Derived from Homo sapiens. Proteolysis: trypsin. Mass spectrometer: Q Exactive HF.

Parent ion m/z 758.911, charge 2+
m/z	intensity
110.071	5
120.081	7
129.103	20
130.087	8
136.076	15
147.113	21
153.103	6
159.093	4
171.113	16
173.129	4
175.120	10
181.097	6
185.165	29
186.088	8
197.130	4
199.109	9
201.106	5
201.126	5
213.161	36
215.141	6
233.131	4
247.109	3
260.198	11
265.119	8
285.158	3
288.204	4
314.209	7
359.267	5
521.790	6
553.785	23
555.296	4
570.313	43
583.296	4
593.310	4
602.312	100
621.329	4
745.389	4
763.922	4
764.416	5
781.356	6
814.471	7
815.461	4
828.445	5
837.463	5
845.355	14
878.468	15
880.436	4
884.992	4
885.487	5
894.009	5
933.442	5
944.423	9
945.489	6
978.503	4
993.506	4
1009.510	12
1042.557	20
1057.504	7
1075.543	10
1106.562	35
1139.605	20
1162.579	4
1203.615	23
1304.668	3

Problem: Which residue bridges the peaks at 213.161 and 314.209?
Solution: The spacing of 101.048 matches threonine (T), whose residue mass is 101.048.

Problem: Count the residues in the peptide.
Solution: Length: 14 residues.

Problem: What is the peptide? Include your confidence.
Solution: VLTPPMGTVM[Oxidation]DVLK, confident, 99%

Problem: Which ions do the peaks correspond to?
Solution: 129.103 y1-H2O; 130.087 y1-NH3; 147.113 y1; 171.113 int. TP-CO; 173.129 int. TV-CO; 181.097 int. TP-H2O; 185.165 a2; 197.130 int. LT-H2O; 199.109 int. TP; 201.126 int. TV; 213.161 b2; 215.141 int. LT; 260.198 y2; 314.209 b3; 359.267 y3; 553.785 y10 2+; 570.313 y11-CH4SO 2+; 583.296 int. PPMGTV; 593.310 y11-H2O 2+; 602.312 y11 2+; 621.329 y5; 814.471 y8-CH4SO; 878.468 y8; 1009.510 y9; 1042.557 y10-CH4SO; 1106.562 y10; 1203.615 y11; 1304.668 y12

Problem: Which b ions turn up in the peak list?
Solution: b2 and b3.